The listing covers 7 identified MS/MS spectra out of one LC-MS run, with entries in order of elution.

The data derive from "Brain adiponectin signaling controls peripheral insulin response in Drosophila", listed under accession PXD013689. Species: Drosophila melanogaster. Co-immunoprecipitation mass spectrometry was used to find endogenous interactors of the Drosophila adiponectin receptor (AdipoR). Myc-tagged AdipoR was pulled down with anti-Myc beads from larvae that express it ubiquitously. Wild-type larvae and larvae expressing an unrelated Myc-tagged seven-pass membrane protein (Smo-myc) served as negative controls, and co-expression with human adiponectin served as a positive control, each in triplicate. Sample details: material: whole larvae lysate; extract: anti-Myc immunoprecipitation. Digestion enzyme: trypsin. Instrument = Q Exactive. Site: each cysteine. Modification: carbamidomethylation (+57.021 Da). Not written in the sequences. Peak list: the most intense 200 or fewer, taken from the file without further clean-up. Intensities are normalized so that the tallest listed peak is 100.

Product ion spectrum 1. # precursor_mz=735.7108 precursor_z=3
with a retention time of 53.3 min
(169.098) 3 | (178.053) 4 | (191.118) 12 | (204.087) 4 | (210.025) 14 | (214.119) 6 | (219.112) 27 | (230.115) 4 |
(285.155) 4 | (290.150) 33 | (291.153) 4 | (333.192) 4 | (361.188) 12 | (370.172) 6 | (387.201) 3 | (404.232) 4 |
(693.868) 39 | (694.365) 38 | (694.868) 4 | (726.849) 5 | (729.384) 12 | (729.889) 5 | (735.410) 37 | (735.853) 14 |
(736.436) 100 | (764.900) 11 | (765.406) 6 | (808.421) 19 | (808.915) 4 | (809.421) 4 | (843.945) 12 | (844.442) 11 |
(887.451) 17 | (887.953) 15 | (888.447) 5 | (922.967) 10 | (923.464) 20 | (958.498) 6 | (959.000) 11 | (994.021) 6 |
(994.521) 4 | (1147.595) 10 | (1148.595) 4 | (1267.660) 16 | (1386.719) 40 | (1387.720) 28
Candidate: FAAAASASAAPAAGGATEKKEEAK
Match confidence: probable
Precursor mass error: +1.5 ppm | Bond coverage: 10 of 23 | Protein's organism: Drosophila melanogaster | Measured neutral mass: 2204.111 Da
Peaks accounted for: 169.098 [internal AP]; 191.118 [a2]; 214.119 [internal AAA]; 219.112 [b2]; 230.115 [internal AAS]; 285.155 [internal AAAA]; 290.150 [b3]; 291.153 [b3 iso1]; 333.192 [a4]; 361.188 [b4]; 693.868 [y14^2+]; 694.365 [y14^2+ iso1]; 694.868 [y14^2+ iso2]; 729.384 [y15^2+]; 729.889 [y15^2+ iso1]; 764.900 [y16^2+]; 765.406 [y16^2+ iso1]; 808.421 [y17^2+]; 843.945 [y18^2+]; 844.442 [y18^2+ iso1]; 887.451 [y19^2+]; 887.953 [y19^2+ iso1]; 888.447 [y19^2+ iso2]; 922.967 [y20^2+]; 923.464 [y20^2+ iso1]; 958.498 [y21^2+]; 959.000 [y21^2+ iso1]; 994.021 [y22^2+]; 994.521 [y22^2+ iso1]; 1147.595 [y11]; 1148.595 [y11 iso1]; 1386.719 [y14]; 1387.720 [y14 iso1]

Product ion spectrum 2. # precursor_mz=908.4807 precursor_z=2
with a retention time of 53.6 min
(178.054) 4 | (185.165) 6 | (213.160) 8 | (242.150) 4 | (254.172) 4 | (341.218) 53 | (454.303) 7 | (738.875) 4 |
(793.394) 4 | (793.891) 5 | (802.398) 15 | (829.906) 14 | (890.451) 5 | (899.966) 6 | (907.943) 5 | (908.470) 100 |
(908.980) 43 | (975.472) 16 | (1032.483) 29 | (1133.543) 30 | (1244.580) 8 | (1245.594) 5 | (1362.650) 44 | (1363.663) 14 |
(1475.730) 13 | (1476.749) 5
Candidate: LVQITQTGPSSKEDNAK
Match confidence: probable
Precursor mass error: +5.2 ppm | Bond coverage: 5 of 16 | Protein's organism: Drosophila melanogaster | Measured neutral mass: 1814.947 Da
Peaks accounted for: 185.165 [a2]; 213.160 [b2]; 242.150 [internal QI]; 341.218 [b3]; 454.303 [b4]; 793.394 [y15-H2O^2+]; 793.891 [y15-NH3^2+]; 802.398 [y15^2+]; 899.966 [precursor-NH3^2+]; 908.470 [precursor^2+]; 975.472 [y9]; 1133.543 [y11]; 1244.580 [y12-NH3]; 1245.594 [y12-NH3 iso1]; 1362.650 [y13]; 1363.663 [y13 iso1]; 1475.730 [y14]

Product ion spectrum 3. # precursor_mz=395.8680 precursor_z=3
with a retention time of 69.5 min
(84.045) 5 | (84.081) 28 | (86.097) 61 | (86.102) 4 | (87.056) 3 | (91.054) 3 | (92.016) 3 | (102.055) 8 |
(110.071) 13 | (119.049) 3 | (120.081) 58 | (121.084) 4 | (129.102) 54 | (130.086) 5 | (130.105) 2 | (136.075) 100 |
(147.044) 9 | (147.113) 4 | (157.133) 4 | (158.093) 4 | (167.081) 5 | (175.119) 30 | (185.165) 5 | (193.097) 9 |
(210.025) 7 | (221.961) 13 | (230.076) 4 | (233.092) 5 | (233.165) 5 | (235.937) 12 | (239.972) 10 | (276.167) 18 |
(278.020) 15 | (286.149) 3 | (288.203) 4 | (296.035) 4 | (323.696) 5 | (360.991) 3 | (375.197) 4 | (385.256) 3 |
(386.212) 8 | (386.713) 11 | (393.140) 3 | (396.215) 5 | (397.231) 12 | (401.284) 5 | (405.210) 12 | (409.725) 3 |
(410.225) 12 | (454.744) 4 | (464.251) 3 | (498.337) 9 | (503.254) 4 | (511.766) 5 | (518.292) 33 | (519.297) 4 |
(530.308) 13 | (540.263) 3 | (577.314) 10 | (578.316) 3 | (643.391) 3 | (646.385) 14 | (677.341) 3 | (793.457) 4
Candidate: YNDFKIETR
Match confidence: secure
Precursor mass error: -0.4 ppm | Bond coverage: 8 of 8 | Protein's organism: Drosophila melanogaster | Measured neutral mass: 1184.582 Da
Peaks accounted for: 84.045 [E-H2O immonium]; 84.081 [K-NH3 immonium]; 86.097 [L/I immonium]; 87.056 [N immonium]; 102.055 [E immonium]; 120.081 [F immonium]; 121.084 [F immonium iso1]; 136.075 [Y immonium]; 158.093 [y1-NH3]; 175.119 [y1]; 230.076 [internal ND]; 276.167 [y2]; 323.696 [y5^2+]; 393.140 [b3]; 405.210 [y3]; 454.744 [y7^2+]; 503.254 [y8-NH3^2+]; 511.766 [y8^2+]; 518.292 [y4]; 519.297 [y4 iso1]; 646.385 [y5]; 793.457 [y6]

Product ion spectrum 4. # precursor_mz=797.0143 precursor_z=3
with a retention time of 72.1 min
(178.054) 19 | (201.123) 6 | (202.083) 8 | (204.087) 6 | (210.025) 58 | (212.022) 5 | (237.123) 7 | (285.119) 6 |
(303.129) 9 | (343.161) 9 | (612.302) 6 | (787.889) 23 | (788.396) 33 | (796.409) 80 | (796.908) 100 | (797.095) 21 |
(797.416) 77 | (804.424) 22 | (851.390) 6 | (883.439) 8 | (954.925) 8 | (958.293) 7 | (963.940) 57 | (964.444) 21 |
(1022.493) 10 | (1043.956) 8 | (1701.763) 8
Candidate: SNTCPQTDDEETKVSGSCFVK
Match confidence: probable
Precursor mass error: +0.0 ppm | Bond coverage: 5 of 20 | Measured neutral mass: 2388.021 Da
Peaks accounted for: 202.083 [b2]; 285.119 [b3-H2O]; 303.129 [b3]; 612.302 [y11-H2O^2+]; 851.390 [y15^2+]; 883.439 [y8]; 954.925 [y17-H2O^2+]; 963.940 [y17^2+]; 964.444 [y17^2+ iso1]; 1043.956 [y18^2+]; 1701.763 [y15]

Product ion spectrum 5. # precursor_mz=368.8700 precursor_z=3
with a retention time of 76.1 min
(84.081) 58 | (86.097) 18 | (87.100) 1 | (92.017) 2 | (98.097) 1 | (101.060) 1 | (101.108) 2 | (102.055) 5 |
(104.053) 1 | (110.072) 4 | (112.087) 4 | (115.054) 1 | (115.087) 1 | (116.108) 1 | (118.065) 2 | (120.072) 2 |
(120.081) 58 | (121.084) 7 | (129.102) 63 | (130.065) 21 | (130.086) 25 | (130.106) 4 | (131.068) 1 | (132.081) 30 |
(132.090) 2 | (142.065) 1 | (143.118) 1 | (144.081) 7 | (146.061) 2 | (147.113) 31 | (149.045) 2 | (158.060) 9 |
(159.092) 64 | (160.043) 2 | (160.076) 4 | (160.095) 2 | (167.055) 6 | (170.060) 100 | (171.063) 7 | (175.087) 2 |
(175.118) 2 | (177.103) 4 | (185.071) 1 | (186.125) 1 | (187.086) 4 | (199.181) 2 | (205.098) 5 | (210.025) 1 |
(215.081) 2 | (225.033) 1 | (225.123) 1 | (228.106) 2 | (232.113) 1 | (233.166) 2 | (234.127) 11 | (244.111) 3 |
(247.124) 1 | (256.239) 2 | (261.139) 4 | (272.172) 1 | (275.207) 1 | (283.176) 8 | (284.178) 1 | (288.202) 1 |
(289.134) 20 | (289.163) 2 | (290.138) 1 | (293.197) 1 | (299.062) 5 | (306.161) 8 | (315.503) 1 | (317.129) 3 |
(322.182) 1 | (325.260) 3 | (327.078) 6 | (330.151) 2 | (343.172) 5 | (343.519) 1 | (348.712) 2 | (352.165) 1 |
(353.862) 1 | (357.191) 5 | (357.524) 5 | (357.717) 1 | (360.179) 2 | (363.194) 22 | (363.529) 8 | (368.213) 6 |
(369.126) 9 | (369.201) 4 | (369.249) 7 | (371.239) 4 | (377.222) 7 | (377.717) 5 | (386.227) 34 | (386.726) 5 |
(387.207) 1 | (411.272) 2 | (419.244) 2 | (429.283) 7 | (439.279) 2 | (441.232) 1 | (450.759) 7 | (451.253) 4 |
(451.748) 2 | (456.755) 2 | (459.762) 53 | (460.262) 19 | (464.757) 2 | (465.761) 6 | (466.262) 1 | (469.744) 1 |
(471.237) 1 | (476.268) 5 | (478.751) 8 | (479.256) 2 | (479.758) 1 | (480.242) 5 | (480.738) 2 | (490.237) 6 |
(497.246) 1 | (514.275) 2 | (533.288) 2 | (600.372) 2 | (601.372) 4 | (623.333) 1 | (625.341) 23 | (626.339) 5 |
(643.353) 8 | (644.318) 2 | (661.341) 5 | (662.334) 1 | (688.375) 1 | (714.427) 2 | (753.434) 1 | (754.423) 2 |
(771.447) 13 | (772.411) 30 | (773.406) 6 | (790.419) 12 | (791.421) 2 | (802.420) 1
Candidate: WFGERPGKK
Match confidence: secure
Precursor mass error: +0.5 ppm | Bond coverage: 7 of 8 | Measured neutral mass: 1103.588 Da
Peaks accounted for: 84.081 [K-NH3 immonium]; 101.108 [K immonium]; 102.055 [E immonium]; 112.087 [R-NH3 immonium]; 120.081 [F immonium]; 121.084 [F immonium iso1]; 129.102 [y1-H2O]; 130.086 [y1-NH3]; 130.106 [y1-H2O iso1]; 147.113 [y1]; 159.092 [W immonium]; 160.095 [W immonium iso1]; 275.207 [y2]; 283.176 [internal PGK]; 284.178 [internal PGK iso1]; 293.197 [y5^2+]; 306.161 [a2]; 330.151 [b5-NH3^2+]; 343.172 [internal GER]; 348.712 [y6-H2O^2+]; 357.717 [y6^2+]; 363.194 [precursor-NH3^3+]; 363.529 [precursor-NH3^3+ iso1]; 377.222 [y7-H2O^2+]; 377.717 [y7-NH3^2+]; 386.227 [y7^2+]; 386.726 [y7^2+ iso1]; 411.272 [y4-H2O]; 429.283 [y4]; 439.279 [internal RPGK]; 450.759 [y8-H2O^2+]; 451.253 [y8-NH3^2+]; 459.762 [y8^2+]; 460.262 [y8^2+ iso1]; 471.237 [b8-NH3^2+]; 490.237 [internal FGER]; 714.427 [y6]; 753.434 [y7-H2O]; 754.423 [y7-NH3]; 771.447 [y7]

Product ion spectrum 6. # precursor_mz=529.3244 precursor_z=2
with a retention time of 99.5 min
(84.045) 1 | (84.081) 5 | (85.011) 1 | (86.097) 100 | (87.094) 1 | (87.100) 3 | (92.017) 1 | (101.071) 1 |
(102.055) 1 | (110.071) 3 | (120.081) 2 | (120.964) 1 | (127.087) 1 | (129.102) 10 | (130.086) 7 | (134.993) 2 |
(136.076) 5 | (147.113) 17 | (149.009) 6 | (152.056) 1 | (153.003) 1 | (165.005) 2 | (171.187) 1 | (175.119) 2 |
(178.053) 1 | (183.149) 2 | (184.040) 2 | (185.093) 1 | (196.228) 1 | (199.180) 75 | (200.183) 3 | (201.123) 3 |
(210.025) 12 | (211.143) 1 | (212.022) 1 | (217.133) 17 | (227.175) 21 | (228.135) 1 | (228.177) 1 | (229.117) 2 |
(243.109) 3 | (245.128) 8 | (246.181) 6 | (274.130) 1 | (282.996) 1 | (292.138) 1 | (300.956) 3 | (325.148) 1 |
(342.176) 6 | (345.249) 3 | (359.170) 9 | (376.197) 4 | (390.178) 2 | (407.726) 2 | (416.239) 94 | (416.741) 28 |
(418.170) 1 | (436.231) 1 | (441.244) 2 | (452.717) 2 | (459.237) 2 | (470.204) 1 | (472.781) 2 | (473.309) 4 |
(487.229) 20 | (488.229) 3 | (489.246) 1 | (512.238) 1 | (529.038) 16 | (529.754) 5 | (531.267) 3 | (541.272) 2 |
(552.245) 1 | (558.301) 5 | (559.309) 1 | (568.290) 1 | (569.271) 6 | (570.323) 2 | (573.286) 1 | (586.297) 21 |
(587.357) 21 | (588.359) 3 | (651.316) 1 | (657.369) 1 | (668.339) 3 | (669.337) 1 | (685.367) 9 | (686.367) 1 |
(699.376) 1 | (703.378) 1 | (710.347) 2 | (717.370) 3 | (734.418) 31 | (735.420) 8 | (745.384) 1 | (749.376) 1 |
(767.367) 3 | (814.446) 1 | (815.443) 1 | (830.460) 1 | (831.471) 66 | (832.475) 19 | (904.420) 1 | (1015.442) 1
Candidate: ILPFNQVVK
Match confidence: secure
Precursor mass error: +1.0 ppm | Bond coverage: 7 of 8 | Measured neutral mass: 1056.634 Da
Peaks accounted for: 84.045 [Q-NH3 immonium]; 84.081 [K-NH3 immonium]; 86.097 [L/I immonium]; 87.100 [L/I immonium iso1]; 101.071 [Q immonium]; 120.081 [F immonium]; 129.102 [y1-H2O]; 130.086 [y1-NH3]; 147.113 [y1]; 183.149 [internal LP-CO]; 199.180 [a2]; 200.183 [a2 iso1]; 211.143 [internal LP]; 217.133 [internal PF-CO]; 227.175 [b2]; 228.135 [internal QV]; 228.177 [b2 iso1]; 243.109 [internal NQ]; 245.128 [internal PF]; 246.181 [y2]; 342.176 [internal NQV]; 345.249 [y3]; 359.170 [internal PFN]; 390.178 [internal FNQ]; 407.726 [y7-NH3^2+]; 416.239 [y7^2+]; 416.741 [y7^2+ iso1]; 441.244 [internal NQVV]; 472.781 [y8^2+]; 473.309 [y4]; 487.229 [internal PFNQ]; 488.229 [internal PFNQ iso1]; 489.246 [internal FNQV]; 570.323 [y5-NH3]; 586.297 [internal PFNQV]; 685.367 [internal PFNQVV]; 686.367 [internal PFNQVV iso1]; 734.418 [y6]; 735.420 [y6 iso1]; 814.446 [y7-NH3]; 815.443 [y7-NH3 iso1]; 831.471 [y7]; 832.475 [y7 iso1]

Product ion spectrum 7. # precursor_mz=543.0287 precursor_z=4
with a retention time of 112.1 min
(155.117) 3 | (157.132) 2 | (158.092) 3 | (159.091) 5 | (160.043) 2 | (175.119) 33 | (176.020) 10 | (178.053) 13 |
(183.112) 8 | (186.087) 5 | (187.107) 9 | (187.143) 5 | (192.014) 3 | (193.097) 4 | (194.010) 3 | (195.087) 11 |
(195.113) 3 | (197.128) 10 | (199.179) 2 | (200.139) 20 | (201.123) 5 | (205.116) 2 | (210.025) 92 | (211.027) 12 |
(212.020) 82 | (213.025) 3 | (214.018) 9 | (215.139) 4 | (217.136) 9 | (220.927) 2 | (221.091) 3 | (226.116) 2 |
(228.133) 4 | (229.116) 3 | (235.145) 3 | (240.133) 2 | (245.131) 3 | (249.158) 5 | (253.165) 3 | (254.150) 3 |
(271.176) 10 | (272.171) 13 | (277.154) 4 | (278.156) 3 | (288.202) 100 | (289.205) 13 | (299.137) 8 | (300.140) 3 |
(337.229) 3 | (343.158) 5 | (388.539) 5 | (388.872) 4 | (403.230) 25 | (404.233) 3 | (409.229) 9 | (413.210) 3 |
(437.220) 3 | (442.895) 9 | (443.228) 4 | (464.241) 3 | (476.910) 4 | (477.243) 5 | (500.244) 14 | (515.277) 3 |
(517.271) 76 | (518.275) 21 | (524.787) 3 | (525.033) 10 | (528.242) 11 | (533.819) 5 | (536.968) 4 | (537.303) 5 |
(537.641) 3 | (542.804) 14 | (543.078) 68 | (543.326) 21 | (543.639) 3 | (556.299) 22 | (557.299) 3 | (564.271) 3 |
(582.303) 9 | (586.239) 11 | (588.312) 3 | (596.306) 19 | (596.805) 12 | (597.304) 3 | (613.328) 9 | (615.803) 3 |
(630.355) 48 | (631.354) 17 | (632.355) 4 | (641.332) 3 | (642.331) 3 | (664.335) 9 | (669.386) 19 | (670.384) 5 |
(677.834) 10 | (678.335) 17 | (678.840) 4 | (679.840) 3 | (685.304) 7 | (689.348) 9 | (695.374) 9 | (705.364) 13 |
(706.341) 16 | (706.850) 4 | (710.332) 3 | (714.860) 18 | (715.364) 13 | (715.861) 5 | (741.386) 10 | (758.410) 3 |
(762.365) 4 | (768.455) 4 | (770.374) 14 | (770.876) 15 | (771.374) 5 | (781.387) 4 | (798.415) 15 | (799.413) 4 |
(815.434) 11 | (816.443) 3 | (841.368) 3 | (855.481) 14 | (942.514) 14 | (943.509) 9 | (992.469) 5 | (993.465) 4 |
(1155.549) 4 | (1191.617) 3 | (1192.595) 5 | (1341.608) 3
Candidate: AKAEKEKNEYYGQLNDLR
Match confidence: secure
Precursor mass error: -0.2 ppm | Bond coverage: 10 of 17 | Measured neutral mass: 2168.086 Da
Peaks accounted for: 158.092 [y1-NH3]; 175.119 [y1]; 183.112 [b2-NH3]; 186.087 [internal GQ]; 193.097 [internal YG-CO]; 200.139 [b2]; 201.123 [internal DL-CO]; 221.091 [internal YG]; 228.133 [internal LN]; 229.116 [internal DL]; 253.165 [b3-H2O]; 254.150 [b3-NH3]; 271.176 [b3]; 288.202 [y2]; 289.205 [y2 iso1]; 343.158 [internal LND]; 403.230 [y3]; 404.233 [y3 iso1]; 413.210 [internal GQLN]; 500.244 [y4-NH3]; 517.271 [y4]; 518.275 [y4 iso1]; 596.306 [b10^2+]; 596.805 [b10^2+ iso1]; 597.304 [b10^2+ iso2]; 613.328 [y5-NH3]; 630.355 [y5]; 631.354 [y5 iso1]; 632.355 [y5 iso2]; 677.834 [b11^2+]; 706.341 [b12^2+]; 741.386 [y6-NH3]; 758.410 [y6]; 770.374 [b13^2+]; 770.876 [b13^2+ iso1]; 771.374 [b13^2+ iso2]; 798.415 [y7-NH3]; 799.413 [y7-NH3 iso1]; 815.434 [y7]; 816.443 [y7 iso1]